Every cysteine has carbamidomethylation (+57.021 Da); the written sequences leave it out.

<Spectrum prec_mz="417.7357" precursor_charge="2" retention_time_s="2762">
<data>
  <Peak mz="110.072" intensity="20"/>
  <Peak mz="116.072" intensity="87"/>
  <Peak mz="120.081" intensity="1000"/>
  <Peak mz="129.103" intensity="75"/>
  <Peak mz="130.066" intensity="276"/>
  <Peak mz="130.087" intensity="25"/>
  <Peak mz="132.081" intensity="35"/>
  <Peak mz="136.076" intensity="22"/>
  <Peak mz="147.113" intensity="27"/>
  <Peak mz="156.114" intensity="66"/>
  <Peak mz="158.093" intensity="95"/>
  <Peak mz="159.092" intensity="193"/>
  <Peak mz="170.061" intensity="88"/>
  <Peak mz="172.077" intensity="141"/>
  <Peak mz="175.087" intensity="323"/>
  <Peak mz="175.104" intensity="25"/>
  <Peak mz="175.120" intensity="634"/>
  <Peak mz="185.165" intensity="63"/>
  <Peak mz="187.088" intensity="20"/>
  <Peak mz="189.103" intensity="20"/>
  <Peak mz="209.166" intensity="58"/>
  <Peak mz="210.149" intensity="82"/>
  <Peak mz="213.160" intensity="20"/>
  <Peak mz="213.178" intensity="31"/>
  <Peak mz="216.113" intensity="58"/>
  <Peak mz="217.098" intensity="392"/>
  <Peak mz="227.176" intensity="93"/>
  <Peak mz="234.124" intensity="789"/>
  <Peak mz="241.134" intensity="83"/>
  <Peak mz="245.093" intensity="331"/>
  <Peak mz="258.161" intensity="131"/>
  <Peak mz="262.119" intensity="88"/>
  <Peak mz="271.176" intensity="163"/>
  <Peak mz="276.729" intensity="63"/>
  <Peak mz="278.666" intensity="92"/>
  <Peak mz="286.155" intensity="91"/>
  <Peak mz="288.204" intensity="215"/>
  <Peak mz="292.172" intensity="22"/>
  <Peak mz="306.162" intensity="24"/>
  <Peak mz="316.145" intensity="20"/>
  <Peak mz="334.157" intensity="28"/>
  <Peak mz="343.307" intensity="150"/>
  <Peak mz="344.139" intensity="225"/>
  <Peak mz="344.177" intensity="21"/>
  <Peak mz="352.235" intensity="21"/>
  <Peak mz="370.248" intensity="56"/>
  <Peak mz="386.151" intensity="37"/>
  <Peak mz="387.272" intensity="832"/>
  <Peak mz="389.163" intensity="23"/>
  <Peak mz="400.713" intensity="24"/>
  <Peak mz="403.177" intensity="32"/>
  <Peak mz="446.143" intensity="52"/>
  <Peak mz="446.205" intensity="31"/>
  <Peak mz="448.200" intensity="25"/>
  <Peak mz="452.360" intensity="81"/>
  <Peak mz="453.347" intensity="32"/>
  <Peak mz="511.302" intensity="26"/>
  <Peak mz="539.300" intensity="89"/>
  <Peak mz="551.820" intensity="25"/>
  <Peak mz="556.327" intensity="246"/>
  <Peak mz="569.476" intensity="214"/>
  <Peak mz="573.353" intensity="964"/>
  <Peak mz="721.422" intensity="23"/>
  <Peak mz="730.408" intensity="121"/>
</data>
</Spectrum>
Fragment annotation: [(175.120, "y1 +R"), (288.204, "y2 +L"), (387.272, "y3 +V"), (573.353, "y4 +W"), (262.119, "b2 +NF"), (448.200, "b3 +W"), (158.093, "y1-NH3"), (271.176, "y2-NH3"), (370.248, "y3-NH3"), (556.327, "y4-NH3"), (278.666, "y4-NH3²⁺"), (245.093, "b2-NH3"), (234.124, "a2"), (185.165, "internal-VL-CO"), (213.160, "internal-VL"), (258.161, "internal-WV-CO"), (286.155, "internal-WV"), (306.162, "internal-FW-CO"), (334.157, "internal-FW"), (120.081, "F immonium"), (159.092, "W immonium")]
First choice: NFWVLR
Estimated probability: 0.80
Also possible: other, 0.20

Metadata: Sample: Homo sapiens. Proteolytic enzyme: trypsin. Fragmentation by HCD.